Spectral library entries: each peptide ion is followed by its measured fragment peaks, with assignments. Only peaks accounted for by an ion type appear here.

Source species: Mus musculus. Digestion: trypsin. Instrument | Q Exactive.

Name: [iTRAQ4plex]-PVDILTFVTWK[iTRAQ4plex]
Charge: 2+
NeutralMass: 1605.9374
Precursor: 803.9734
#m/z | интенсивность (%) | отнесение
456.26 | 100 | b3
291.21 | 74 | y1
477.29 | 49 | y2
120.08 | 42 | Imm-F
569.34 | 42 | b4
578.34 | 39 | y3
682.43 | 26 | b5
159.09 | 25 | Imm-W
765.46 | 24 | b6-H2O
145.11 | 24 | tag ion
783.47 | 16 | b6
677.41 | 16 | y4
925.53 | 14 | y6
201.12 | 10 | int(VT)
242.16 | 10 | b1
341.23 | 10 | b2
912.54 | 10 | b7-H2O
824.48 | 9 | y5
313.23 | 9 | a2
1038.61 | 9 | y7
Est. probability: 99%

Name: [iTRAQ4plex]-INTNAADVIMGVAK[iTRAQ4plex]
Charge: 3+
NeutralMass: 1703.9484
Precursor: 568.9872
#m/z | интенсивность (%) | отнесение
844.43 | 100 | b7
291.21 | 67 | y1
518.34 | 60 | y4
362.25 | 48 | y2
649.38 | 38 | y5
658.36 | 29 | b5
943.50 | 25 | b8
587.33 | 20 | b4
461.32 | 16 | y3
145.11 | 16 | tag ion
729.40 | 11 | b6
762.47 | 8 | y6
827.40 | 7 | b7-NH3
372.24 | 6 | b2
455.27 | 6 | b3-H2O
104.05 | 5 | Imm-M
258.19 | 5 | b1
473.29 | 5 | b3
189.07 | 4 | int(MG)
Est. probability: 99%